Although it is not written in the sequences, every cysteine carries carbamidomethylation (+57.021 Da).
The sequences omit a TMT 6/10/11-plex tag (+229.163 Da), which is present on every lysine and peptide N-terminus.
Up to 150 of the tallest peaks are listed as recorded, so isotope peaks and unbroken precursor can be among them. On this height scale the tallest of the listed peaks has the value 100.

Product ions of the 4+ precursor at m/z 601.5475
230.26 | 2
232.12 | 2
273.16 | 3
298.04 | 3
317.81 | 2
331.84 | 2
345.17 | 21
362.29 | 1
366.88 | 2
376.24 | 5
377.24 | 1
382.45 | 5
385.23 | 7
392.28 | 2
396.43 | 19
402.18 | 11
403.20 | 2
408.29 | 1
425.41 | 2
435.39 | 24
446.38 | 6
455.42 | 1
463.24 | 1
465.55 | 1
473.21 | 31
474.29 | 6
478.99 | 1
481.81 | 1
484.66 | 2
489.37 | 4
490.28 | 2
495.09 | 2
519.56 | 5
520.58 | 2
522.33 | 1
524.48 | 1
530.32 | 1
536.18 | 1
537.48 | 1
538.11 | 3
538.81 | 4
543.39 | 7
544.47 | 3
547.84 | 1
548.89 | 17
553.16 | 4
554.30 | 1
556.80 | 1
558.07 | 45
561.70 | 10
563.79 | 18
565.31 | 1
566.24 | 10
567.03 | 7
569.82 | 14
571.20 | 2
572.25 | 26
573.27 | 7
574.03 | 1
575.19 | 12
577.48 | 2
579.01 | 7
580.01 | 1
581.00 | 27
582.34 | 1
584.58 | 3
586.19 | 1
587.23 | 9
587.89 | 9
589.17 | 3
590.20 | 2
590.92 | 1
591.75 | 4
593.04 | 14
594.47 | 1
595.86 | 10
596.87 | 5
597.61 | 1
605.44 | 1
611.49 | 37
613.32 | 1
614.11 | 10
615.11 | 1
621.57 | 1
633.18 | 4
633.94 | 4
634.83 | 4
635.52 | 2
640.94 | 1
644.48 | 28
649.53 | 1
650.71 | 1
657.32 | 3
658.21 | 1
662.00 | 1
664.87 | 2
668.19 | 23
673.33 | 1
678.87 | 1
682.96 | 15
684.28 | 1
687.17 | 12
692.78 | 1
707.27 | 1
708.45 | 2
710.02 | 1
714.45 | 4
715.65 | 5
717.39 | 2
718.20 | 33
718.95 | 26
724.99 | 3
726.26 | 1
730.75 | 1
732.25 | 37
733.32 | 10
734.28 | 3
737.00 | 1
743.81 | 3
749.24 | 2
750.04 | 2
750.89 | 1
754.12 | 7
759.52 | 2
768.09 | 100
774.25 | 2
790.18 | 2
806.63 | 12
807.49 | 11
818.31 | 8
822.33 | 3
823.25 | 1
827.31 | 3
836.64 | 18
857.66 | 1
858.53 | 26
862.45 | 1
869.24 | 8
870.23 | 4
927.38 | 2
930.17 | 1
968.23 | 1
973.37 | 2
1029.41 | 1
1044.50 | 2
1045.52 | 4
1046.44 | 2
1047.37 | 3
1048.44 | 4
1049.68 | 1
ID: FREEPGCCVAVHCVAGLGR
Est. probability: 0.99
Modifications: only the fixed ones
Backbone bonds with an ion: 10 of 18
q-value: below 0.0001
Species: Mus musculus
Peaks accounted for:
m/z 345.17: y3
m/z 402.18: y4
m/z 473.21: y5
m/z 572.25: y6
m/z 732.25: y7
m/z 435.39: y8 2+
m/z 569.82: y11 2+
m/z 806.63: y15 2+
m/z 396.43: b4 2+
m/z 682.96: b9 2+
m/z 718.20: b10 2+
m/z 768.09: b11 2+
m/z 836.64: b12 2+
m/z 558.07: b12 3+
m/z 611.49: b13 3+
m/z 668.19: b15 3+
m/z 687.17: b16 3+
m/z 403.20: y4 isotope
m/z 474.29: y5 isotope
m/z 573.27: y6 isotope
m/z 733.32: y7 isotope

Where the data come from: Sample origin: Mus musculus. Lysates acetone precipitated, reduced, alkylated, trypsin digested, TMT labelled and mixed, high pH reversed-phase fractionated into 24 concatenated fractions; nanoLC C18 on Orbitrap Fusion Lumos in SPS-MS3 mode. The protease here was trypsin. How were the ions fragmented? By CID. Fragment m/z values are accurate only to about 0.5.